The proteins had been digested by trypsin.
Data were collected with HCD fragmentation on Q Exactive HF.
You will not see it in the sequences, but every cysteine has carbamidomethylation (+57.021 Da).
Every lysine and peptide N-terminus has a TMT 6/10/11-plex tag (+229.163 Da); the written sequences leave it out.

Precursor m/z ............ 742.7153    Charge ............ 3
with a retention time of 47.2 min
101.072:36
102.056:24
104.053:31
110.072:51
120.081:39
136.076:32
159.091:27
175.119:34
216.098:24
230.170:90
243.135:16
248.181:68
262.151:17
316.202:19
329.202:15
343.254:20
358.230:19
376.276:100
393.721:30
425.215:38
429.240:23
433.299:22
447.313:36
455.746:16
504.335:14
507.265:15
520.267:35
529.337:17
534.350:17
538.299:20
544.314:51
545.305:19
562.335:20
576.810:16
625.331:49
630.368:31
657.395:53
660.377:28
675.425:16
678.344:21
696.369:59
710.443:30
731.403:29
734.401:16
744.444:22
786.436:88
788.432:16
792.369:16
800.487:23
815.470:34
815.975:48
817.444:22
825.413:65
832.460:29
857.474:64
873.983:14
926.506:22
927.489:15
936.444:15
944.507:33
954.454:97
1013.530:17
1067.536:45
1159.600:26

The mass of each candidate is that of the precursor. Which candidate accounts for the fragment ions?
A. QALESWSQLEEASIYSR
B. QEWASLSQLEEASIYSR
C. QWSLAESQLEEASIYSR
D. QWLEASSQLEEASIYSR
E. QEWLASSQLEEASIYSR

Choose D, QWLEASSQLEEASIYSR. Count the b and y ions that match: 12 for A, 12 for B, 14 for C, 16 for D and 14 for E.

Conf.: 99%
Ion assignments: 101.072 imm Q, 102.056 imm E, 136.076 imm Y, 159.091 imm W, 175.119 y1, 216.098 internal SQ, 230.170 cleaved tag, 243.135 internal LE, 262.151 y2, 358.230 b1, 425.215 y3, 538.299 y4, 544.314 b2, 625.331 y5, 657.395 b3, 696.369 y6, 786.436 b4, 825.413 y7, 857.474 b5, 936.444 y8-H2O, 944.507 b6, 954.454 y8, 1013.530 b7-H2O, 1067.536 y9, 1159.600 b8